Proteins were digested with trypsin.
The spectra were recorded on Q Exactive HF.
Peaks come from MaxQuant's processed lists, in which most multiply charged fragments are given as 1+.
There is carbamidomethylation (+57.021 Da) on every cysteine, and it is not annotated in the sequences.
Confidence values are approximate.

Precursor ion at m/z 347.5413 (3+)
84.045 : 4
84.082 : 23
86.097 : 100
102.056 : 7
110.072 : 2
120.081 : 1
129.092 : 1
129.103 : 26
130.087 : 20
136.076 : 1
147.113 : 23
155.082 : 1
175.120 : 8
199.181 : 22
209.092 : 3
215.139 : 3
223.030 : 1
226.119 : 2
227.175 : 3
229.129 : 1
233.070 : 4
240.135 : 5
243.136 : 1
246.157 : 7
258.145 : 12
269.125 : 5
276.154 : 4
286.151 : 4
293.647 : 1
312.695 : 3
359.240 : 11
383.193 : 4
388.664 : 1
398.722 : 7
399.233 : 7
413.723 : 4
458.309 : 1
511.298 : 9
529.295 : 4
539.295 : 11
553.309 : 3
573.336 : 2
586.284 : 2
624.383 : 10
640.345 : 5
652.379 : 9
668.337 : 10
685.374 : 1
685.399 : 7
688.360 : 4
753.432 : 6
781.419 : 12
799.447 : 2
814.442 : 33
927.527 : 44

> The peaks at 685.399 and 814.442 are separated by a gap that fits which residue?
Peak-to-peak difference 129.043; matches glutamate (E), residue mass 129.043.

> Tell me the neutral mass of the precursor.
From (m/z − 1.00728) × 3 we get 1039.602 Da.

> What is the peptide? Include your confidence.
- LLERPGVEK	0.99

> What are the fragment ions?
y1	147.113
y2	276.154
y5	529.295
y6	685.399
y7	814.442
y8	927.527
b2	227.175
y1-18	129.103
y1-17	130.087
y2-18	258.145
y7-18^2	398.722
a2	199.181
internal PG	155.082
internal LE-28	215.139
internal LE	243.136
internal ER	286.151
internal PGVE	383.193
internal LER	399.233
imm(E-18)	84.045
imm(K-17)	84.082
imm(L/I)	86.097
imm(E)	102.056

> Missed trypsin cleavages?
The peptide contains none.

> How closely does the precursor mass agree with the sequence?
-0.5 ppm, based on a calculated m/z of 347.5415.

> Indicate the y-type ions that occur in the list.
y1, y2, y5, y6, y7 and y8.